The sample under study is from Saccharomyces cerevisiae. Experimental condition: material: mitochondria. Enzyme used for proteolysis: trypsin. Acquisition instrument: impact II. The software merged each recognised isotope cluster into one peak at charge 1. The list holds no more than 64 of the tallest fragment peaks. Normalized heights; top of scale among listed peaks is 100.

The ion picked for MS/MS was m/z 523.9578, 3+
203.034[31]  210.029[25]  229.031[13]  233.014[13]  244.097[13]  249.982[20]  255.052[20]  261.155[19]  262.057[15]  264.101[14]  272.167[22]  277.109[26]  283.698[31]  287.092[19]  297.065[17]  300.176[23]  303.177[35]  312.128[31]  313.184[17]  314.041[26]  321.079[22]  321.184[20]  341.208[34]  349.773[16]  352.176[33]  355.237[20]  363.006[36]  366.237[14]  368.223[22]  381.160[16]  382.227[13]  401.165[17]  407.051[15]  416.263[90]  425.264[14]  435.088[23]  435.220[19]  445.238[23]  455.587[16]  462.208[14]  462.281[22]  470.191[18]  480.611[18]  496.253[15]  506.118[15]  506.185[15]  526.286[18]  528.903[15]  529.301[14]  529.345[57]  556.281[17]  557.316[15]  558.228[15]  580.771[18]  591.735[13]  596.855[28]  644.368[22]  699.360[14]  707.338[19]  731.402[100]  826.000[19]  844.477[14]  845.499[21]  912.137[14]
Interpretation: GIQLDQAISDIIQR - fairly confident
Chemical formula: C67H116N20O23
Calculated monoisotopic mass: 1568.8522 Da
Intensity explained: 23%
Backbone bonds with an ion: 6 of 13
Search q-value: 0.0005
Source protein: Mitochondrial COX1 translation regulator PET309 (PET309, P32522)
Precursor neutral mass: 1568.852 Da
Residues the ladder does not order: G1-A7, Q13-R14
Matched peaks:
ion	m/z
y2	303.18
QAI internal	313.18
y3	416.26
y4	529.35
y5	644.37
y6	731.40
y7	844.48